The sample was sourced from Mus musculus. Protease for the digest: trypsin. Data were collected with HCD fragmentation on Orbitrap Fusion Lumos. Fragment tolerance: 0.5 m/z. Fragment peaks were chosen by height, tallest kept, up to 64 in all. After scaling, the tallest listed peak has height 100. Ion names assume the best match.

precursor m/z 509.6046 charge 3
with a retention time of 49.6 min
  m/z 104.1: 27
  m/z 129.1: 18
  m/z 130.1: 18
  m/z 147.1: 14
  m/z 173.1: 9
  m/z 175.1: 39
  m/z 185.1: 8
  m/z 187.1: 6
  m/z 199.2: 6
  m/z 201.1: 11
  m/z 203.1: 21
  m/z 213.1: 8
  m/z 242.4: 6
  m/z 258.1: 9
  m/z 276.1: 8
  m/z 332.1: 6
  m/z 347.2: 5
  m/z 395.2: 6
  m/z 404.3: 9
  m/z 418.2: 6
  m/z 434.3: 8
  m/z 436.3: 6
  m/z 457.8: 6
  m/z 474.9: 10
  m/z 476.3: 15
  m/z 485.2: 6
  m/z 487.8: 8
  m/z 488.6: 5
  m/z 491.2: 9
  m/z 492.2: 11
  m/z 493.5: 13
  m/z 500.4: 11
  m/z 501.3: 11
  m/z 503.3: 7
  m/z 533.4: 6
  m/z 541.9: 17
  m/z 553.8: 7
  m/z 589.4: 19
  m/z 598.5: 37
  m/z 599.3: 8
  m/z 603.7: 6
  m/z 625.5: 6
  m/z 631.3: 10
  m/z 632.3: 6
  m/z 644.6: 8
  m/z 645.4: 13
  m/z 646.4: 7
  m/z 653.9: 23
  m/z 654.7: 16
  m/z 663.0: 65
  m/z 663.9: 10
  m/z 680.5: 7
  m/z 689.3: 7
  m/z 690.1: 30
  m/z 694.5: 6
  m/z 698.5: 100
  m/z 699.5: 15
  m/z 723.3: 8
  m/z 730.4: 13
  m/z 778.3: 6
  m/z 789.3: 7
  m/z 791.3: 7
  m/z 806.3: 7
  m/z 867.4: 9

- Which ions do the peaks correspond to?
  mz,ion
147.1,y1+ +K
276.1,y2+ +E
404.3,y3+ +K
631.3,y5+ +NI
730.4,y6+ +V
867.4,y7+ +H
434.3,y7++
541.9,y9++ +NT
598.5,y10++ +L
663.0,y11++ +E
698.5,y12++ +A
203.1,b2+ +MA
332.1,b3+ +E
129.1,y1-H2O+
130.1,y1-NH3+
258.1,y2-H2O+
500.4,y4-NH3+
589.4,y10-H2O++
653.9,y11-H2O++
185.1,b2-H2O+
175.1,a2+
104.1,immonium M

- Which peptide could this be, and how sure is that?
  MAELNTHVNIKEK
Confidence in the match: 99%

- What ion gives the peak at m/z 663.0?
  Assignment for m/z 663.0: y11++, i.e. the last 11 residues (ELNTHVNIKEK), charge 2+.